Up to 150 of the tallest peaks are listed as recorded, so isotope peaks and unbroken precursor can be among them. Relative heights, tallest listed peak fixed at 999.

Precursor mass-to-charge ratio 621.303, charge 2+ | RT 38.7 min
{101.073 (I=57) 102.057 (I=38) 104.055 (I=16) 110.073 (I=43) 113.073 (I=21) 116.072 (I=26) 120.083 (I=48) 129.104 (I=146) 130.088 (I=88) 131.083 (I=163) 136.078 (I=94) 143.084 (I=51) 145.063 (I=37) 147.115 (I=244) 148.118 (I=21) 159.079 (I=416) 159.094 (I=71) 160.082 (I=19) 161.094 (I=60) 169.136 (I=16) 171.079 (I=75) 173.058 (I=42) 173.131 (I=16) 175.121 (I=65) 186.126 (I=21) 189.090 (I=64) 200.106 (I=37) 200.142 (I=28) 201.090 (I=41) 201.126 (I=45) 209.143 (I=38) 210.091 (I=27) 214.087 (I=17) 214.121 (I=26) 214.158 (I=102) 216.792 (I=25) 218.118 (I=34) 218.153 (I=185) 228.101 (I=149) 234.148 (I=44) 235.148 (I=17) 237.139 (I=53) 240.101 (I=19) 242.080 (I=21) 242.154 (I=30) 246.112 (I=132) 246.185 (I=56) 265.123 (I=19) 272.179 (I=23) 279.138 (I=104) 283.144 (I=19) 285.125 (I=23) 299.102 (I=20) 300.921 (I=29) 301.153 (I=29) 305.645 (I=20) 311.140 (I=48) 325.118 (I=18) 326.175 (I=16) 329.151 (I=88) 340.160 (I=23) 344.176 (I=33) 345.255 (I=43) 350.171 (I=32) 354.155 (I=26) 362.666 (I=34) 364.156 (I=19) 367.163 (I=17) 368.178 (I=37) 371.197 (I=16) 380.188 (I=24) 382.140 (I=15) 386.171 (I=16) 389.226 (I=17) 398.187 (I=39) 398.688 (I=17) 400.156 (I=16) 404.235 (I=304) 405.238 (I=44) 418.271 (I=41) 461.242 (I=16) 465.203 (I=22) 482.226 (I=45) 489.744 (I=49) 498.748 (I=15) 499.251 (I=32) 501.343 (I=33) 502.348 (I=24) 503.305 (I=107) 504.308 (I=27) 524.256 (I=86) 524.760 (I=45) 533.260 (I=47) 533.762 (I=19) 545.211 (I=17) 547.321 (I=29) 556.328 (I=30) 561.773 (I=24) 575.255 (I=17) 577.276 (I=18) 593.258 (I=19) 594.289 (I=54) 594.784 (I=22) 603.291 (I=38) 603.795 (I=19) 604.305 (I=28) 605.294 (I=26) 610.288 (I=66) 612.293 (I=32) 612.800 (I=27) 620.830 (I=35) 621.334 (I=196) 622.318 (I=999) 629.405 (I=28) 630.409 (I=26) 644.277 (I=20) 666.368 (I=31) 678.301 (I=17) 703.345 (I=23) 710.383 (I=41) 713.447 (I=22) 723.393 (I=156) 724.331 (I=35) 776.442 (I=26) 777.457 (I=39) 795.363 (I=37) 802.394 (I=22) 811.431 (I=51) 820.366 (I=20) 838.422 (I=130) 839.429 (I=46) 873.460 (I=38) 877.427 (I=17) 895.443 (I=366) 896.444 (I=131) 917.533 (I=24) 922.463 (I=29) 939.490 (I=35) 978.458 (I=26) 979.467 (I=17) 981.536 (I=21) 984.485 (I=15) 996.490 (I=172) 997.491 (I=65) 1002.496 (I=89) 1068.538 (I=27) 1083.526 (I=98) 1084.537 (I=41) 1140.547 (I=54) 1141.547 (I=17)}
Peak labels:
  147.115 y1
  218.153 y2
  404.235 y3
  503.305 y4
  666.368 y5
  723.393 y6
  838.422 y7
  895.443 y8
  996.490 y9
  498.748 y9++
  1083.526 y10
  1140.547 y11
  159.079 b2
  246.112 b3
  129.104 y1-H2O
  130.088 y1-NH3
  200.142 y2-H2O
  201.126 y2-NH3
  877.427 y8-H2O
  489.744 y9-H2O++
  533.260 y10-H2O++
  561.773 y11-H2O++
  228.101 b3-H2O
  329.151 b4-H2O
  386.171 b5-H2O
  820.366 b9-H2O
  131.083 a2
  218.118 a3
  612.293 p-H2O++
  145.063 int GS
  161.094 int ST-CO
  171.079 int ST-H2O
  189.090 int ST
  136.078 Imm-Y
  159.094 Imm-W
  148.118 y1 isotope
  160.082 b2 isotope
  405.238 y3 isotope
  504.308 y4 isotope
  533.762 y10-H2O++ isotope
  612.800 p-H2O++ isotope
  839.429 y7 isotope
  896.444 y8 isotope
  997.491 y9 isotope
  1084.537 y10 isotope
  1141.547 y11 isotope
Rank 1: TGSTGDGYVWAK, confident, 99%
PTMs: none | Formula: C55H80N14O19 | Share of listed intensity explained: 49% | Bonds covered: 11 of 11 | Observed mass: 1240.591 Da | Residues whose order the peaks leave open: none
Probably mixed in: DGSGFM[Oxidation]QGVVVK (2+, m/z 620.31): b2 173.058, y2 246.185, y3 345.255, y5 501.343, y6 629.405, y7 776.442

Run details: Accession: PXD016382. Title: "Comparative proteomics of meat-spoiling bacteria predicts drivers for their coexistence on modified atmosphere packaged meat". Recorded for this sample: material: bacterial cells; medium: meat simulation medium; time: exponential growth phase. Peptides were produced with trypsin as the protease. How were the spectra acquired? On Q Exactive HF-X, using HCD.